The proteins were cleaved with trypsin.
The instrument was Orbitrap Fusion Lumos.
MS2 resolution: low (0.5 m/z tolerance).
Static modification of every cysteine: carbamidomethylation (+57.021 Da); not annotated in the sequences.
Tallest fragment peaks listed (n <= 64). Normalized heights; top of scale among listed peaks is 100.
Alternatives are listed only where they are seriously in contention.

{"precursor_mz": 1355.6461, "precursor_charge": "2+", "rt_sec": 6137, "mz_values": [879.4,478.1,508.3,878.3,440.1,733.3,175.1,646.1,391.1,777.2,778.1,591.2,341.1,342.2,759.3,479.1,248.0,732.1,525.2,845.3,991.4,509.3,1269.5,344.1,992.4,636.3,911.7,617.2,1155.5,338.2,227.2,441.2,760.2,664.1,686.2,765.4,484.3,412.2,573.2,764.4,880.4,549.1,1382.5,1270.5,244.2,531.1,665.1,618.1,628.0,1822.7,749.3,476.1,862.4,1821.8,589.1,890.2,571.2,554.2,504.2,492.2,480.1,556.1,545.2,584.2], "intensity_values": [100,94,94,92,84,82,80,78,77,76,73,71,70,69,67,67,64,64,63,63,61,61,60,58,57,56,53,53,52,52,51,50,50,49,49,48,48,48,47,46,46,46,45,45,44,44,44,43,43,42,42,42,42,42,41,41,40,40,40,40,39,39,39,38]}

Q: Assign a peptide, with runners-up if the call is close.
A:
1. GESCDDLLPENVLNYINQQGLYR [0.99]

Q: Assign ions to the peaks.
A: 175.1 [y1] | 338.2 [y2] | 508.3 [y4] | 549.1 [b5] | 636.3 [y5] | 646.1 [b6-H2O] | 664.1 [b6] | 764.4 [y6] | 777.2 [b7] | 862.4 [y14++] | 878.3 [y7] | 890.2 [b8] | 991.4 [y8]

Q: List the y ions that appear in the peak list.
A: y1, y2, y4, y5, y6, y7, y8 and y14.

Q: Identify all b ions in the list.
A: b5, b6, b7 and b8.

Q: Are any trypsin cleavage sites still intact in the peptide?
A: No site was missed.